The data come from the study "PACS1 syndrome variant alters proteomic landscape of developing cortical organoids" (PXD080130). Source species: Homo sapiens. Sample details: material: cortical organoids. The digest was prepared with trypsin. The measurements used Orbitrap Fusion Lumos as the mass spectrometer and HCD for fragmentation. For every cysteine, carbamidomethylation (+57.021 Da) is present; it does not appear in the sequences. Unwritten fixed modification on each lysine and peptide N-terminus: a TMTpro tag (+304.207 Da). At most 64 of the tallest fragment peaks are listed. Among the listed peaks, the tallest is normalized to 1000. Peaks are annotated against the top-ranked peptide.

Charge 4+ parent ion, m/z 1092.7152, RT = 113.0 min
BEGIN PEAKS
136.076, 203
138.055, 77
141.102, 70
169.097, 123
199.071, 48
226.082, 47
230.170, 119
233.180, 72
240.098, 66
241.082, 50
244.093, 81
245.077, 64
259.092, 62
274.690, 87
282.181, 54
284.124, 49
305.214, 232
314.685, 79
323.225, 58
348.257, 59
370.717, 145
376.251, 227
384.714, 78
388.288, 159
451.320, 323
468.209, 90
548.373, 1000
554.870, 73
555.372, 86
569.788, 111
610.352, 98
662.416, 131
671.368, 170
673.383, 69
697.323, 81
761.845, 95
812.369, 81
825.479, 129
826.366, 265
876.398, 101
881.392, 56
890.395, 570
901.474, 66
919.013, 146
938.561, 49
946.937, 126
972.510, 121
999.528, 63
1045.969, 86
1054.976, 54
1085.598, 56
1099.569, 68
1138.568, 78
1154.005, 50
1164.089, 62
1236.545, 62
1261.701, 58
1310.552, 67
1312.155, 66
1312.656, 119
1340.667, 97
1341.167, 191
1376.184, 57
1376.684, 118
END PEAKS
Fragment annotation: y1+ +K (451.320) | y2+ +P (548.373) | y2++ (274.690) | y3+ +N (662.416) | y4+ +Y (825.479) | y5+ +I (938.561) | b9++ (697.323) | b10++ +E (761.845) | b11++ +E (826.366) | b12++ +Q (890.395) | b13++ +I (946.937) | b15++ +SE (1054.976) | b12-H2O++ (881.392) | b15-H2O++ (1045.969) | b17-H3PO4++ (1154.005) | internal EN-H2O (226.082) | internal EE-H2O (241.082) | internal EN (244.093) | internal ED (245.077) | internal EE (259.092) | imm(Y) (136.076) | tag ion (305.214)
Proposed sequence: TGEEREEEEEEQISES[Phospho]ES[Phospho]EDEENEIIYNPK (toss-up, 55%); TGEEREEEEEEQIS[Phospho]ESES[Phospho]EDEENEIIYNPK (long shot, 30%); TGEEREEEEEEQIS[Phospho]ES[Phospho]ESEDEENEIIYNPK (long shot, 5%)
The site of the modification is ambiguous.
Measured neutral mass: 4366.832 Da